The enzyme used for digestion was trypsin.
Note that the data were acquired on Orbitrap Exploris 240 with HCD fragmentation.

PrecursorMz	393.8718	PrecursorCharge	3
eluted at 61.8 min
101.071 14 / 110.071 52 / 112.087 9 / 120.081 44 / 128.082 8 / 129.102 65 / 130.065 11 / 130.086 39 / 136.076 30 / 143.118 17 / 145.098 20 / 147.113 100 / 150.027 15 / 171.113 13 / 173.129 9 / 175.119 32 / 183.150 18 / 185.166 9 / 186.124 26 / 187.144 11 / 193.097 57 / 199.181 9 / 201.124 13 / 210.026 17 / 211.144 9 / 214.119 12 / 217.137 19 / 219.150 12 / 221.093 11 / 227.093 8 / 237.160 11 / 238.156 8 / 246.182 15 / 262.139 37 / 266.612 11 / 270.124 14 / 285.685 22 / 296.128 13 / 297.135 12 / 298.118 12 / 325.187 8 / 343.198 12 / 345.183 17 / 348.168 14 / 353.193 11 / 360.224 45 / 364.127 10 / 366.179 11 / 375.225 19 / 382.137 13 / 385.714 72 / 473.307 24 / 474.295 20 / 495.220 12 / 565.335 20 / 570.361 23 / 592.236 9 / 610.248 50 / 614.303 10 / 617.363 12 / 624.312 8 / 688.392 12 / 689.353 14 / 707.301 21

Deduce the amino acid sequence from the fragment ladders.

Precursor: m/z 393.8718; charge: 3+; neutral mass: 1178.594 Da.

y ions: C-terminus first, starting mass water plus a proton (19.018):
y1 147.113: +128.095 = K
y2 246.182: +99.069 = V
y3 360.224: +114.042 = N
y4 473.307: +113.083 = L/I
y5 570.361: +97.054 = P
Interval from the last y ion to the full peptide (MH+): 609.24 = a gap, left open

b series, N-terminal residue first, counted from a proton (1.007):
b? 382.137: +381.130 = a gap, left open
b? 495.220: +113.083 = L/I
b? 610.248: +115.028 = D
b? 707.301: +97.053 = P

These singly charged ions give only part of the sequence: <gap 381.130>LDPLNVK. Any L could be I.

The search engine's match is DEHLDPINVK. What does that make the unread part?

Gap 381.130 -> DEH (381.128)
Total: 1178.593 Da calculated, 1178.594 Da from the precursor.

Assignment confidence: 0.99
Identified fragments: 147.113 is y1, 246.182 is y2, 360.224 is y3, 473.307 is y4, 237.160 is y4^2, 570.361 is y5, 285.685 is y5^2, 343.198 is y6^2, 382.137 is b3, 495.220 is b4, 610.248 is b5, 707.301 is b6, 129.102 is y1-H2O, 130.086 is y1-NH3, 364.127 is b3-H2O, 592.236 is b5-H2O, 325.187 is internal-PIN, 366.179 is internal-HLD, 110.071 is H immonium